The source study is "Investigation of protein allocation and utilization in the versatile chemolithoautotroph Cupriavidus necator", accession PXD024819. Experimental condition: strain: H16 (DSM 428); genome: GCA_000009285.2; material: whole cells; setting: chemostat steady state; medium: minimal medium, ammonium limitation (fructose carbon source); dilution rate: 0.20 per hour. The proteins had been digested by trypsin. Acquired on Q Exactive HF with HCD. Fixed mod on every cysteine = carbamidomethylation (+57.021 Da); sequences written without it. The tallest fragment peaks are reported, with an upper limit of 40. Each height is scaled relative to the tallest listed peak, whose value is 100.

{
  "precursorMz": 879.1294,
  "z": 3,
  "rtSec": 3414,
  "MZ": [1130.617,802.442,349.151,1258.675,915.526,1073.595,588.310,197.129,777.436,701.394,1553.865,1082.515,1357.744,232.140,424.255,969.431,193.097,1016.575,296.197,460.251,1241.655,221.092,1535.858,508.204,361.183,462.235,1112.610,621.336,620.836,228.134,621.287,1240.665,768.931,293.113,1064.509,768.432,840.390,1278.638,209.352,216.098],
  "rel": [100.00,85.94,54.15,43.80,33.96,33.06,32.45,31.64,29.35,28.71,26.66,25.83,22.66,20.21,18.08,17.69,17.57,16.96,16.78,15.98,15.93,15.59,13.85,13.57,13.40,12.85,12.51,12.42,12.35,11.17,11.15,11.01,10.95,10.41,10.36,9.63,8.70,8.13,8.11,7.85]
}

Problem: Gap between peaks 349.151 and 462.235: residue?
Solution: Delta = 113.084; match: leucine or isoleucine (L/I) (residue mass 113.084).

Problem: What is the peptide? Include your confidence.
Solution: GYQISQYEIPVVQGGTITIQVEGR
Match probability: 0.99

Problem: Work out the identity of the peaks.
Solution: {"193.097": "a_2", "197.129": "int. PV", "216.098": "int. SQ", "221.092": "b_2", "228.134": "int. VQ", "232.140": "y_2", "293.113": "int. YE", "296.197": "int. PVV", "349.151": "b_3", "361.183": "y_3", "424.255": "int. PVVQ", "460.251": "y_4", "462.235": "b_4", "508.204": "int. SQYE", "588.310": "y_5", "620.836": "y_12-H2O^2+", "621.336": "y_12-H2O^2+ 13C", "701.394": "y_6", "768.432": "y_15-H2O^2+", "768.931": "y_15-H2O^2+ 13C", "777.436": "y_15^2+", "802.442": "y_7", "840.390": "b_7", "915.526": "y_8", "969.431": "b_8", "1016.575": "y_9", "1064.509": "b_9-H2O", "1073.595": "y_10", "1082.515": "b_9", "1112.610": "y_11-H2O", "1130.617": "y_11", "1240.665": "y_12-H2O", "1241.655": "y_12-NH3", "1258.675": "y_12", "1278.638": "b_11", "1357.744": "y_13", "1535.858": "y_15-H2O", "1553.865": "y_15"}

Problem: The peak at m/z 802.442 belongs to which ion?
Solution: That's y_7 at m/z 802.442, in other words the last 7 residues (TIQVEGR), charge 1+.

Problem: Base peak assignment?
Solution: m/z 1130.617 is due to y_11, that is, the last 11 residues (GGTITIQVEGR), charge 1+.

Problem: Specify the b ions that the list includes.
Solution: b2, b3, b4, b7, b8, b9 and b11.